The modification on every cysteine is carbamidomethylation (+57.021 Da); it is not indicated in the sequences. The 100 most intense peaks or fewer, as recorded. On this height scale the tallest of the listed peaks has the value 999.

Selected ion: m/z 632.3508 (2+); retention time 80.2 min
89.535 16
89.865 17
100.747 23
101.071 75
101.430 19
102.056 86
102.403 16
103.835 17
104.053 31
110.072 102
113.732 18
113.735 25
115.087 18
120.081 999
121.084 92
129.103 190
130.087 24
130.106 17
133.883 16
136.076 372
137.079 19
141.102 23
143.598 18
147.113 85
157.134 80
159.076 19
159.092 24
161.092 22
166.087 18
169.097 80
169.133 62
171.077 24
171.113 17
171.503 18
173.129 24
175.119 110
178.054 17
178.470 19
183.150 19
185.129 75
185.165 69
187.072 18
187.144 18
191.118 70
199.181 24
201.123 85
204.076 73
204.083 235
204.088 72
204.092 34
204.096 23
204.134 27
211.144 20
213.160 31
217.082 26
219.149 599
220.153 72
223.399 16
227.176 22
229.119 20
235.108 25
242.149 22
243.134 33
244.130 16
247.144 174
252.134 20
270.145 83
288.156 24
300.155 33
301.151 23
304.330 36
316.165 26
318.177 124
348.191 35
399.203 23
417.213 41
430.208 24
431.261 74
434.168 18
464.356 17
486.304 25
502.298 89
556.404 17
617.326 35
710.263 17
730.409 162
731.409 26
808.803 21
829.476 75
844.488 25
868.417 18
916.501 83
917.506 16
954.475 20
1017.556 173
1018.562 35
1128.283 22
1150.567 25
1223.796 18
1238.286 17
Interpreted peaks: 120.081 -> imm F, 121.084 -> imm F isotope, 129.103 -> y1-18, 130.087 -> y1-17, 130.106 -> y1-18 isotope, 147.113 -> y1, 157.134 -> int. AL-28, 159.076 -> int. DA-28, 173.129 -> int. VT-28, 185.129 -> int. AL, 185.165 -> int. VL-28, 187.072 -> int. DA, 201.123 -> int. VT, 204.134 -> y2, 213.160 -> int. VL, 219.149 -> a2, 220.153 -> a2 isotope, 229.119 -> int. LD, 247.144 -> b2, 270.145 -> int. VTS-18, 288.156 -> int. VTS, 300.155 -> int. LDA, 301.151 -> y3-17, 318.177 -> y3, 348.191 -> b3, 417.213 -> b4-18, 431.261 -> y4, 502.298 -> y5, 617.326 -> y6, 730.409 -> y7, 731.409 -> y7 isotope, 829.476 -> y8, 916.501 -> y9, 917.506 -> y9 isotope, 1017.556 -> y10, 1018.562 -> y10 isotope
Call: FVTSVLDALNGK, 0.99
Modifications: none
Monoisotopic mass: 1262.6871 Da
Error: -0.0 ppm
Backbone bonds with an ion: 10 of 11
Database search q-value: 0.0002

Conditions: Proteolytic enzyme: trypsin. Recorded on Q Exactive.